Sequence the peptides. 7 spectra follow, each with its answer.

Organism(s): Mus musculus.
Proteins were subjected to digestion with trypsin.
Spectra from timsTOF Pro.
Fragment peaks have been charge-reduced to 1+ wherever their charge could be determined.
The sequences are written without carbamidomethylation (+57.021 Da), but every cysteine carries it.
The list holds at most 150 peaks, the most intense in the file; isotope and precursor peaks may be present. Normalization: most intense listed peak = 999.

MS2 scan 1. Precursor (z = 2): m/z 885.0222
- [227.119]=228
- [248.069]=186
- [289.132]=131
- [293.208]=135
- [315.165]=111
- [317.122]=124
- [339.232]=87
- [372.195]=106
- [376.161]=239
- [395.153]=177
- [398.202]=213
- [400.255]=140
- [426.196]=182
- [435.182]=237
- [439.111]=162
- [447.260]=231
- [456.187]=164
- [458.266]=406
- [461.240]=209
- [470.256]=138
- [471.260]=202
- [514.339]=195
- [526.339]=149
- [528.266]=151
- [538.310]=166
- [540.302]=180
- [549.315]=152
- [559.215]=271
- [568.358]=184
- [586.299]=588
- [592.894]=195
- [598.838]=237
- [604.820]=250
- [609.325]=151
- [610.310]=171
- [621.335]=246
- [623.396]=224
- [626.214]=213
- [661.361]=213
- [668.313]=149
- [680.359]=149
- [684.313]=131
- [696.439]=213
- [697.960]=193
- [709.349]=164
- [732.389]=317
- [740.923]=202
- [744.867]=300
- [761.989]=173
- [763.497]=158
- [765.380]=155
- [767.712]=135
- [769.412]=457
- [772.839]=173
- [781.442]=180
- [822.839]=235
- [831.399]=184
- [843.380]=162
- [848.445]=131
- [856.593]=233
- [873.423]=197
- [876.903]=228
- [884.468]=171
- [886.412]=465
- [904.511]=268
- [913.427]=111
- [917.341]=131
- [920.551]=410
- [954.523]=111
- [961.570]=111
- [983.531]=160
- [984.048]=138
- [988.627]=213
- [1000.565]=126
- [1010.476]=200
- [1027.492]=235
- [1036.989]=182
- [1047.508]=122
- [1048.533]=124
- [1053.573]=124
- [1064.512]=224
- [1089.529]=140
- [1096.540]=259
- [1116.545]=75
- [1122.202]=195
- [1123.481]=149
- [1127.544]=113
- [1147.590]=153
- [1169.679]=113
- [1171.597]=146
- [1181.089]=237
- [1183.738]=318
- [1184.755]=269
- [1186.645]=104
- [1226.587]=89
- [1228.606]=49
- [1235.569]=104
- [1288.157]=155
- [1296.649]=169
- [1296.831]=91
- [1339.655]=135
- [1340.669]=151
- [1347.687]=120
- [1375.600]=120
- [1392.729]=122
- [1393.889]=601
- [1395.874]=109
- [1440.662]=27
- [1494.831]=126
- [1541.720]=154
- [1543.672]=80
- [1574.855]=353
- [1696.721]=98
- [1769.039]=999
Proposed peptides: {"SCKPIPVMLLGVTLLK": "90%"}
Modifications: only the fixed ones; Molecular formula: C81H145N19O20S2; Precursor mass error: -3.2 ppm; Bonds covered: 6 of 15; Source protein: Solute carrier family 35 member B1 (Slc35b1, P97858); Measured neutral mass: 1768.030 Da; Order not shown by the fragments: S1-C2, P6-M8, L9-G11, V12-K16
Identified fragments:
y8: 856.59
y11: 1183.74
y12: 1296.83
y13: 1393.89
b2: 248.07
b3: 376.16
b5: 586.30
b11(2+): 598.84
b4-NH3: 456.19
b7-NH3: 765.38
p: 1769.04

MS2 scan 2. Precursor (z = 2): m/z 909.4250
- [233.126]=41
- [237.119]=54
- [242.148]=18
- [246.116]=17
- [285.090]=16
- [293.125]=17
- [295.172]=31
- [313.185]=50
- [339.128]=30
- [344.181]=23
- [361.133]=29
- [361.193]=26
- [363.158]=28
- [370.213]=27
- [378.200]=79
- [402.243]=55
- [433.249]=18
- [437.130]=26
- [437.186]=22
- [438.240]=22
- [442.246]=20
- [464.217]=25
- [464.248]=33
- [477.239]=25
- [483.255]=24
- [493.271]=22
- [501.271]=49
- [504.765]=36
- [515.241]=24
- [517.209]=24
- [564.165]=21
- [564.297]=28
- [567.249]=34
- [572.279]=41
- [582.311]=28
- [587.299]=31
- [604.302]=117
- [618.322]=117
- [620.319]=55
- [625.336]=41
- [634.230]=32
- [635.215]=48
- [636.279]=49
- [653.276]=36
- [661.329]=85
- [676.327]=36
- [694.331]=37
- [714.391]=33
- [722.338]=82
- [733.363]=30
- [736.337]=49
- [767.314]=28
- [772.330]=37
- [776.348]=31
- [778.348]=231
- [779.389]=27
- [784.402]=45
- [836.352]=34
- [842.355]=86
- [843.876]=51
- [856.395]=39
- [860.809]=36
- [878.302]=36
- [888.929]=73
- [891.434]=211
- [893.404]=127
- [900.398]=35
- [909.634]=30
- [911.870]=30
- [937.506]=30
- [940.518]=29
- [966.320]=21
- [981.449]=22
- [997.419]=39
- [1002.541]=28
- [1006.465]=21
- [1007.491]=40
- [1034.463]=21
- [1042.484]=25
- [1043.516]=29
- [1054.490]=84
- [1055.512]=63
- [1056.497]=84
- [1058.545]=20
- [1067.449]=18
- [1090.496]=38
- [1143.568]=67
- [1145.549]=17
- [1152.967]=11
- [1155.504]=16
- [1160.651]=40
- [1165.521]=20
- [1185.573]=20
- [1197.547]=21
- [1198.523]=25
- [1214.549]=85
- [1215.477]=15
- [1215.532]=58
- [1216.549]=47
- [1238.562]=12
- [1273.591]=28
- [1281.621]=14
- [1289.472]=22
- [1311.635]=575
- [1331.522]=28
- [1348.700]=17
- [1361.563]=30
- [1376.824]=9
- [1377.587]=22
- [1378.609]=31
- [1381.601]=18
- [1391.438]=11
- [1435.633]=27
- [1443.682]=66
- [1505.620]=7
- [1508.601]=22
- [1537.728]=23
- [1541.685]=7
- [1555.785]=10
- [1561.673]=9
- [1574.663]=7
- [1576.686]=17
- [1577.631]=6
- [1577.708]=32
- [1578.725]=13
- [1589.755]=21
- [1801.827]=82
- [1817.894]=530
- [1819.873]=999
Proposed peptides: {"LQAQYCYLCSENIR": "99%"}
Modifications: only the fixed ones; Molecular formula: C77H120N22O25S2; Precursor mass error: +6.5 ppm; Bonds covered: 9 of 13; Source protein: Leucine-rich repeat-containing protein 34 (Lrrc34, Q9DAM1); Measured neutral mass: 1816.835 Da; Order not shown by the fragments: L1-Q2, S10-E11, N12-R14
Identified fragments:
y3: 402.24
y5: 618.32
y6: 778.35
y7: 891.43
y8: 1054.49
y10: 1377.59
y11: 1505.62
y12: 1576.69
b2: 242.15
b3: 313.19
b5: 604.30
y13-H2O(2+): 843.88
b3-H2O: 295.17
p-H2O(2+): 900.40

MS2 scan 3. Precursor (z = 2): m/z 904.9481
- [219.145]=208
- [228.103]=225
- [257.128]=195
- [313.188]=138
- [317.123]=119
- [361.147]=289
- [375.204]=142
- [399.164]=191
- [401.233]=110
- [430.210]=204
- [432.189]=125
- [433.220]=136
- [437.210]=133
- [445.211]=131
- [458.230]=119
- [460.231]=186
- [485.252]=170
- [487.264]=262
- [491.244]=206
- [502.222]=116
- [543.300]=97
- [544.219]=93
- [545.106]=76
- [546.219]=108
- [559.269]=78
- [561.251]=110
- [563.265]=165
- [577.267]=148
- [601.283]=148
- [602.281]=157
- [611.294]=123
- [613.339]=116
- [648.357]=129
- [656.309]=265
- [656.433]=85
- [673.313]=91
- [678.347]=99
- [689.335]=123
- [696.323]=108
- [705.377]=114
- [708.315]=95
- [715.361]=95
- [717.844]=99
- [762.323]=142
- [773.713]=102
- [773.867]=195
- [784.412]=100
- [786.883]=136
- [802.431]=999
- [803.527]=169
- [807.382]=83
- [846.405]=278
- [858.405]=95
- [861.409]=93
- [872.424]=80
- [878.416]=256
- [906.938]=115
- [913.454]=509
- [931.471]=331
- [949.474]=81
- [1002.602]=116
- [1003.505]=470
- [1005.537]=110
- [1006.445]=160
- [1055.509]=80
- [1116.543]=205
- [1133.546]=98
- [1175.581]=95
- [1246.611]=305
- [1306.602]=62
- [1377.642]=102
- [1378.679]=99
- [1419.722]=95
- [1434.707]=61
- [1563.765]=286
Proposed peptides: {"VFQGMLMAEPSKVEDK": "99%"}
Modifications: none; Molecular formula: C79H129N19O25S2; Precursor mass error: -1.8 ppm; Bonds covered: 8 of 15; Source protein: Dynein axonemal heavy chain 1 (Dnah1, E9Q8T7); Measured neutral mass: 1807.882 Da; Order not shown by the fragments: V1-Q3, S11-K16
Identified fragments:
y6: 705.38
y7: 802.43
y8: 931.47
y10: 1133.55
y11: 1246.61
y12(2+): 689.34
y13: 1434.71
y13(2+): 717.84
b3: 375.20
b5: 563.27
b7: 807.38
b8: 878.42
y7-H2O: 784.41
y8-H2O: 913.45
y10-NH3: 1116.54
y15-H2O(2+): 846.41
b8-NH3: 861.41
a2: 219.15
int. PSK: 313.19
int. QGML: 430.21
int. LMAE: 445.21

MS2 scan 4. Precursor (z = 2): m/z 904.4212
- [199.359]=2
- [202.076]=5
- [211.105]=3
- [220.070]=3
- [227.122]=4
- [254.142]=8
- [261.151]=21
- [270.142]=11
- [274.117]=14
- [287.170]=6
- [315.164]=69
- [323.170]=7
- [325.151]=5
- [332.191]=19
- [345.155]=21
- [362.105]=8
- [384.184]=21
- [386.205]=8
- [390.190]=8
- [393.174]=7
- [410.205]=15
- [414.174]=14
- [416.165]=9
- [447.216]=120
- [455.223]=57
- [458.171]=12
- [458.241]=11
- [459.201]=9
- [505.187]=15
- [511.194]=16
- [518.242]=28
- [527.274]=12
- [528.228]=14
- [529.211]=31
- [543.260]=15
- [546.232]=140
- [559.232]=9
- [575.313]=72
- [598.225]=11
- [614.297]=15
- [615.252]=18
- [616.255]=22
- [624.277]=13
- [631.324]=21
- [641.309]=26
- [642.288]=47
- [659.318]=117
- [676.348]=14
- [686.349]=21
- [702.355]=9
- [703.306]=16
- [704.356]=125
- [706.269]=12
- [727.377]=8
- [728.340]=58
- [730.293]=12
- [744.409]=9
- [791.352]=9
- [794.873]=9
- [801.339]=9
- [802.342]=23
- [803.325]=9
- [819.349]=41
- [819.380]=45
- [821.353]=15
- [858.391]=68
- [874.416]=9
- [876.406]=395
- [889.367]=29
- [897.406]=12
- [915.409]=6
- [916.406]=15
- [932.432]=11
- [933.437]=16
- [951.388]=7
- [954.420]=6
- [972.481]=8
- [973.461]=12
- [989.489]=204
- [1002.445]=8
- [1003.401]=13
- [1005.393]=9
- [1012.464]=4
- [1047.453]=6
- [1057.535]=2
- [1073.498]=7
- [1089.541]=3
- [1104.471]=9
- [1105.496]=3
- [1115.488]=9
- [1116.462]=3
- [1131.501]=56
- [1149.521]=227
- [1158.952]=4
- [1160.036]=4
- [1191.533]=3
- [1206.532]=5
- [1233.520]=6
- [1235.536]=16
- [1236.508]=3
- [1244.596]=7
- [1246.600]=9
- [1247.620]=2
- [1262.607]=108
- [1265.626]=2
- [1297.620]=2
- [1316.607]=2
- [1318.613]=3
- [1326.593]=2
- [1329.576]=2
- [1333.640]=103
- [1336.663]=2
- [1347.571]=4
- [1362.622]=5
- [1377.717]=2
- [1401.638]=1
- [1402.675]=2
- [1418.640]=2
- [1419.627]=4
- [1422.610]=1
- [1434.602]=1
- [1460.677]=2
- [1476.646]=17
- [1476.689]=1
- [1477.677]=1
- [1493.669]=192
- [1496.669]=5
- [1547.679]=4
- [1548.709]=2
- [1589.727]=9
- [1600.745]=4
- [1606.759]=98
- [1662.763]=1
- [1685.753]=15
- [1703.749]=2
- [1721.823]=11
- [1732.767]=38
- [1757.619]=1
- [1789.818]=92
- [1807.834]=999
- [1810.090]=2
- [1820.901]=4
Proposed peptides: {"SNLCALCIGDEKGENK": "99%"}
Modifications: only the fixed ones; Molecular formula: C72H122N22O28S2; Precursor mass error: +2.1 ppm; Bonds covered: 13 of 15; Source protein: Lactotransferrin (Ltf, P08071); Measured neutral mass: 1806.828 Da; Order not shown by the fragments: S1-N2, N15-K16
Identified fragments:
y4: 447.22
y5: 575.31
y6: 704.36
y7: 819.38
y8: 876.41
y9: 989.49
y10: 1149.52
y11: 1262.61
y12: 1333.64
y13: 1493.67
y14: 1606.76
b3: 315.16
b5: 546.23
b6: 659.32
b7: 819.35
b8: 932.43
b10: 1104.47
b11: 1233.52
b13: 1418.64
b14: 1547.68
y6-H2O: 686.35
y8-H2O: 858.39
y10-H2O: 1131.50
y11-H2O: 1244.60
y12-NH3: 1316.61
y13-NH3: 1476.65
y14-NH3: 1589.73
y14-H2O(2+): 794.87
b4-NH3: 458.17
b5-H2O: 528.23
b5-NH3: 529.21
b6-H2O: 641.31
b6-NH3: 642.29
b7-H2O: 801.34
b8-NH3: 915.41
a3: 287.17
a5: 518.24
a6: 631.32
a7: 791.35
p: 1807.83
int. LCAL: 458.24
int. NLCA: 459.20
int. CALC: 505.19

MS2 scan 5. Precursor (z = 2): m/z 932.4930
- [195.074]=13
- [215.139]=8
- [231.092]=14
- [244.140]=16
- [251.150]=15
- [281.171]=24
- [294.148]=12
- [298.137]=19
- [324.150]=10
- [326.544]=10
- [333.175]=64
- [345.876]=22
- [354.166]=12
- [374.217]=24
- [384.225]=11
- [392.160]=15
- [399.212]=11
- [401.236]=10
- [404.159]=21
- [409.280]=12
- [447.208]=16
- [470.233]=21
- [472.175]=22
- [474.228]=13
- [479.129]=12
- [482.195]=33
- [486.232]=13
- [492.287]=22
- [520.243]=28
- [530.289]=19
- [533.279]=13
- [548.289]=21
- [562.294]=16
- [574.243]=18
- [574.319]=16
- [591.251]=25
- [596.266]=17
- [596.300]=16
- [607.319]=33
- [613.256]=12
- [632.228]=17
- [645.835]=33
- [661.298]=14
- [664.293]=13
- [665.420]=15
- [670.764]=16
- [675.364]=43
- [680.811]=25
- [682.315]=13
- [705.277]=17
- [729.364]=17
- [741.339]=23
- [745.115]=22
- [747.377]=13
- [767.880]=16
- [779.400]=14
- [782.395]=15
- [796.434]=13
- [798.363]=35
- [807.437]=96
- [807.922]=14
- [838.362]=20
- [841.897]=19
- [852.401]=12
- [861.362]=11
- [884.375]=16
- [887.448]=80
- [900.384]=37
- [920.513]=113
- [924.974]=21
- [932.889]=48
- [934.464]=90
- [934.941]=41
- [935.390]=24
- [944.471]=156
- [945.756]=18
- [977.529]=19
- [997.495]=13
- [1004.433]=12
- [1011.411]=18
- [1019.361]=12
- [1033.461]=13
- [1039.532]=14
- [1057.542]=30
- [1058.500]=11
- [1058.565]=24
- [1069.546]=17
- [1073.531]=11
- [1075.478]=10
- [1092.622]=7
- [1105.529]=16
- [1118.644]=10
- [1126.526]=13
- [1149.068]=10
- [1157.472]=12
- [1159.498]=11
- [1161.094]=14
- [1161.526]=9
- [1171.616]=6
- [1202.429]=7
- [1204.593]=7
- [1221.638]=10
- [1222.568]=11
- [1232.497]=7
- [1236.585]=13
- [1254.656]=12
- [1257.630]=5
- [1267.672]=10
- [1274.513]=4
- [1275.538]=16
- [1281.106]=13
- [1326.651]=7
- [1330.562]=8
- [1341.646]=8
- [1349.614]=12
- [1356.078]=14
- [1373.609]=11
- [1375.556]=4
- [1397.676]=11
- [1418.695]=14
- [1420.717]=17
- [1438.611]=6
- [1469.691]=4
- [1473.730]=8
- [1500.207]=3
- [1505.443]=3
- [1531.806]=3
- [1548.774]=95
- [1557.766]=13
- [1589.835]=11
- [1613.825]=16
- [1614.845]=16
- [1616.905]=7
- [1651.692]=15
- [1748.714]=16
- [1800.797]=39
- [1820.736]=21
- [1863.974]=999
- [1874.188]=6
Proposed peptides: {"HLIGADSLIGPDTQIGEK": "99%"}
Modifications: none; Molecular formula: C81H134N22O28; Precursor mass error: -1.3 ppm; Bonds covered: 10 of 17; Source protein: Translation initiation factor eIF2B subunit gamma (Eif2b3, B1AUN2); Measured neutral mass: 1862.971 Da; Order not shown by the fragments: H1-L2, I3-A5, S7-L8, P11-D12, G16-K18
Identified fragments:
y3: 333.18
y5: 574.32
y6: 675.36
y8: 887.45
y9: 944.47
y10: 1057.54
y16: 1613.83
b2: 251.15
b5: 492.29
b6: 607.32
b8: 807.44
b9: 920.51
b10: 977.53
b13(2+): 645.84
b14: 1418.70
b15: 1531.81
y10-H2O: 1039.53
b12-H2O: 1171.62
p: 1863.97

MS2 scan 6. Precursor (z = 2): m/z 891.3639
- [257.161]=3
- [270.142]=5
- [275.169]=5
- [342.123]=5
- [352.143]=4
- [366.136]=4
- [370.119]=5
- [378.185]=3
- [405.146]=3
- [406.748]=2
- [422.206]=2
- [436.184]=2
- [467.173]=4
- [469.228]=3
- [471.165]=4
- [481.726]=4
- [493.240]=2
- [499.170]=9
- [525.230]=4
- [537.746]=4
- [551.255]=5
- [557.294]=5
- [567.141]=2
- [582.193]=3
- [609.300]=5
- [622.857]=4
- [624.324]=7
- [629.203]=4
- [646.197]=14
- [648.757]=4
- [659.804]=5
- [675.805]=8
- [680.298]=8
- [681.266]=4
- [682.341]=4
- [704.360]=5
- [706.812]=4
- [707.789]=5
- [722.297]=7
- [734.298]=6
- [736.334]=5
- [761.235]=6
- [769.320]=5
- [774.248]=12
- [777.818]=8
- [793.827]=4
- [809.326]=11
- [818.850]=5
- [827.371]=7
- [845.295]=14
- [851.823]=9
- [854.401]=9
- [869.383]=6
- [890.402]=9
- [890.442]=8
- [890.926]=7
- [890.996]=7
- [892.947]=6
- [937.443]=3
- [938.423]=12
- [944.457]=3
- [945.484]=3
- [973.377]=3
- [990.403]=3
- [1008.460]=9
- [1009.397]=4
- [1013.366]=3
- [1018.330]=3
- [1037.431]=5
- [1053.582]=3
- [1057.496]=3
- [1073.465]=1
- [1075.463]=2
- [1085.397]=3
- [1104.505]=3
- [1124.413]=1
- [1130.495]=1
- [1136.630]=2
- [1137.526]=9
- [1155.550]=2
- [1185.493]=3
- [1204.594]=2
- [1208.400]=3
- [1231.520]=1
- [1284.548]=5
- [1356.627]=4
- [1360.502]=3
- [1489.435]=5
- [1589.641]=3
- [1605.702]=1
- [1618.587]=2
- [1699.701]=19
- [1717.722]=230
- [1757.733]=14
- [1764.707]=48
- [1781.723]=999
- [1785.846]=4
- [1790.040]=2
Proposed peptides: {"(-17.03)-QEEEM(+15.99)QAKEEEM(+15.99)QK": "90%"}
Modifications: cyclisation to pyroglutamate on the N-terminus, oxidation on M5 and oxidation on M12; Molecular formula: C70H112N18O32S2; Precursor mass error: +0.1 ppm; Bonds covered: 10 of 13; Source protein: Myosin-11 (Myh11, O08638); Measured neutral mass: 1780.713 Da; Order not shown by the fragments: Q1-E3, Q13-K14
Identified fragments:
y2: 275.17
y3: 422.21
y4: 551.26
y5: 680.30
y6: 809.33
y7: 937.44
y8: 1008.46
y11(2+): 706.81
b3: 370.12
b4: 499.17
b5: 646.20
b6: 774.25
b7: 845.30
b8: 973.38
b11: 1360.50
y2-H2O: 257.16
b9-NH3: 1085.40
b13-NH3: 1618.59
a3: 342.12
p: 1781.72

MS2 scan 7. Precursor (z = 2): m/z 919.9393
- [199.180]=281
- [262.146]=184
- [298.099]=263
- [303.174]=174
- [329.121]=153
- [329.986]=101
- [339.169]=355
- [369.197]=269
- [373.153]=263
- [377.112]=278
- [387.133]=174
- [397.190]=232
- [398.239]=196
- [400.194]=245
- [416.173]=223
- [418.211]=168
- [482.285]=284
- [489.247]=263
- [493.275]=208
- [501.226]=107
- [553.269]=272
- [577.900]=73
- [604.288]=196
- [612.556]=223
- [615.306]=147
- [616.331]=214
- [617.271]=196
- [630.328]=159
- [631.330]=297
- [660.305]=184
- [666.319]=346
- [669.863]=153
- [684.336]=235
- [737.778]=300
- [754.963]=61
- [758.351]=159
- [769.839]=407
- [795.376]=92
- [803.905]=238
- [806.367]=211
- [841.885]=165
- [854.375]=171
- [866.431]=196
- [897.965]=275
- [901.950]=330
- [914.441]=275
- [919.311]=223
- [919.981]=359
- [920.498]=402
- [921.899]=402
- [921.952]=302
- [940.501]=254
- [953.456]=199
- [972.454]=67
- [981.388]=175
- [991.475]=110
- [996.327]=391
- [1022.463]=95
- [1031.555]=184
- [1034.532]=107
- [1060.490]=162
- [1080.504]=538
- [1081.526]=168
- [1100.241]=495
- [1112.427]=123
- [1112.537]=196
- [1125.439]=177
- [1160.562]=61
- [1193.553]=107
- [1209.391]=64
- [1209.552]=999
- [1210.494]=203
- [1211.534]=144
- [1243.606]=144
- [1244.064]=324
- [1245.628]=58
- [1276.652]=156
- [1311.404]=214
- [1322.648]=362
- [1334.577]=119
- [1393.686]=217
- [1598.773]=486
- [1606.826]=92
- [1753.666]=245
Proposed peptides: {"TMNVAIEQSAQAYEQR": "90%"}
Modifications: none; Molecular formula: C76H123N23O28S; Precursor mass error: +0.6 ppm; Bonds covered: 7 of 15; Source protein: Coiled-coil domain-containing protein 63 (Ccdc63, Q8CDV6); Measured neutral mass: 1837.864 Da; Order not shown by the fragments: T1-M2, N3-V4, Q8-Q11, A12-E14, Q15-R16
Identified fragments:
y2: 303.17
y5: 666.32
y9: 1080.50
y10: 1209.55
y11: 1322.65
y12: 1393.69
y14(2+): 803.91
b6: 630.33
y14-NH3(2+): 795.38